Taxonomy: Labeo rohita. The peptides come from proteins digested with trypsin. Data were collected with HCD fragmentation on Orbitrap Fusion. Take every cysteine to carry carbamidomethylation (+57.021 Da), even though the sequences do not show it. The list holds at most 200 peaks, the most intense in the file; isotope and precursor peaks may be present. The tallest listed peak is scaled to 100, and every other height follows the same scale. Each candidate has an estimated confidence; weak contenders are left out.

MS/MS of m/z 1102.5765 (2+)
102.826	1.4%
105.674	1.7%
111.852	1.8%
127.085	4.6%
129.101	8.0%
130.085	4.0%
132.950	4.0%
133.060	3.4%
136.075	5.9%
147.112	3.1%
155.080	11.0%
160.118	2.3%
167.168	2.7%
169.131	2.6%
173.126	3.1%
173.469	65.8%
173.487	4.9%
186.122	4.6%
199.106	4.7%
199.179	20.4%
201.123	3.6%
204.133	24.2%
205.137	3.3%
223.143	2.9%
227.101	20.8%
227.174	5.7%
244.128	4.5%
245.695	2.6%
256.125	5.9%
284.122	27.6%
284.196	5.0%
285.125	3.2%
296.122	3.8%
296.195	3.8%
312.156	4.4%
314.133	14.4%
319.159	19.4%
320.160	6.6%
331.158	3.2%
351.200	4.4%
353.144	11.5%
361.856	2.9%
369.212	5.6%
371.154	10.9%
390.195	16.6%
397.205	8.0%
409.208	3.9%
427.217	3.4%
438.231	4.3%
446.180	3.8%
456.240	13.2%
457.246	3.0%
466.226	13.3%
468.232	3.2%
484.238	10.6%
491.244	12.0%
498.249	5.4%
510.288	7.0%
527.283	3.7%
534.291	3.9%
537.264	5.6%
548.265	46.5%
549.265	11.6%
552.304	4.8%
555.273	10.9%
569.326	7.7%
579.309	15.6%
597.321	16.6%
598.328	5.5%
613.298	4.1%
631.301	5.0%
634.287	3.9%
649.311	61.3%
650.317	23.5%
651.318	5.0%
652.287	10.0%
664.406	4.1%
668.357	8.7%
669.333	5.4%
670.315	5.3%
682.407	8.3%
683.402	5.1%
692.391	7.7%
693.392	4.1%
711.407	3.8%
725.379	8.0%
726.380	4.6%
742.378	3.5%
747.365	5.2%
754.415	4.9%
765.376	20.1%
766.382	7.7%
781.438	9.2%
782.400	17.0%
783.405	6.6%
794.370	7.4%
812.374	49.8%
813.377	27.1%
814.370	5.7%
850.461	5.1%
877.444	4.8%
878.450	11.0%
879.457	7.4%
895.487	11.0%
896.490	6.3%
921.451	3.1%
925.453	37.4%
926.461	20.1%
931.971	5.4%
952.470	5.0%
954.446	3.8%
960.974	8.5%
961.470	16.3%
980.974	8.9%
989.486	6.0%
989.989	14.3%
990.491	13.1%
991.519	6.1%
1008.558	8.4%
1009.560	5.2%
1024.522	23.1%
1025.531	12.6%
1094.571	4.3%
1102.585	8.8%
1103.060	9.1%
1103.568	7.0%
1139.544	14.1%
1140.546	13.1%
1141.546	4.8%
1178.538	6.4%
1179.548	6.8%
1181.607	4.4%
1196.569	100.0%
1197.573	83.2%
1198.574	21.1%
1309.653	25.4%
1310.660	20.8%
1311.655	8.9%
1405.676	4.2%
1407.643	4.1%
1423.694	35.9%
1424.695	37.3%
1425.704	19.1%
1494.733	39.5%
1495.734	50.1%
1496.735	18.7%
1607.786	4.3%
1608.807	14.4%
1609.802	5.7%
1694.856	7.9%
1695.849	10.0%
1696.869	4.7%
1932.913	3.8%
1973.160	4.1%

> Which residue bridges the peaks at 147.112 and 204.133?
The match is glycine (G): gap 57.021, residue mass 57.021.

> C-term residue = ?
K (lysine).

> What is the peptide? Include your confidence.
LIGPESLANIGDVLYTGTADGK
Assignment confidence: 99%

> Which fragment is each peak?
127.085 [int(GP-CO)] | 129.101 [y1-H2O] | 130.085 [y1-NH3] | 136.075 [imm Y] | 147.112 [y1] | 155.080 [int(GP)] | 173.126 [int(SL-CO)] | 186.122 [y2-H2O] | 199.106 [int(PE-CO)] | 199.179 [a2] | 201.123 [int(SL)] | 204.133 [y2] | 205.137 [y2 M+1] | 227.101 [int(PE)] | 227.174 [b2] | 284.122 [int(GPE)] | 284.196 [b3] | 285.125 [int(GPE) M+1] | 296.122 [int(PES-H2O)] | 314.133 [int(PES)] | 319.159 [y3] | 320.160 [y3 M+1] | 331.158 [int(TGTA)] | 371.154 [int(GPES)] | 390.195 [y4] | 397.205 [int(IGPE)] | 427.217 [int(PESL)] | 491.244 [y5] | 498.249 [int(PESLA)] | 510.288 [b5] | 548.265 [y6] | 549.265 [y6 M+1] | 569.326 [a6] | 579.309 [b6-H2O] | 597.321 [b6] | 598.328 [b6 M+1] | 631.301 [y7-H2O] | 649.311 [y7] | 650.317 [y7 M+1] | 651.318 [y7 M+2] | 692.391 [b7-H2O] | 693.392 [b7-H2O M+1] | 781.438 [b8] | 794.370 [y8-H2O] | 812.374 [y8] | 813.377 [y8 M+1] | 878.450 [b9-NH3] | 879.457 [b9-NH3 M+1] | 895.487 [b9] | 896.490 [b9 M+1] | 925.453 [y9] | 926.461 [y9 M+1] | 952.470 [y19-NH3++] | 960.974 [y19++] | 961.470 [y19++ M+1] | 980.974 [y20-NH3++] | 989.486 [y20++] | 1008.558 [b10] | 1009.560 [b10 M+1] | 1024.522 [y10] | 1025.531 [y10 M+1] | 1139.544 [y11] | 1140.546 [y11 M+1] | 1141.546 [y11 M+2] | 1179.548 [y12-NH3] | 1196.569 [y12] | 1197.573 [y12 M+1] | 1198.574 [y12 M+2] | 1309.653 [y13] | 1310.660 [y13 M+1] | 1311.655 [y13 M+2] | 1405.676 [y14-H2O] | 1423.694 [y14] | 1424.695 [y14 M+1] | 1425.704 [y14 M+2] | 1494.733 [y15] | 1495.734 [y15 M+1] | 1496.735 [y15 M+2] | 1694.856 [y17] | 1695.849 [y17 M+1]

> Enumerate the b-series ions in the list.
b2, b3, b5, b6, b8, b9 and b10.

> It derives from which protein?
Adipocyte plasma membrane-associated protein (ROHU_019922, A0A498NDS9), residues 98 to 119; number of other genes with the same peptide: 1.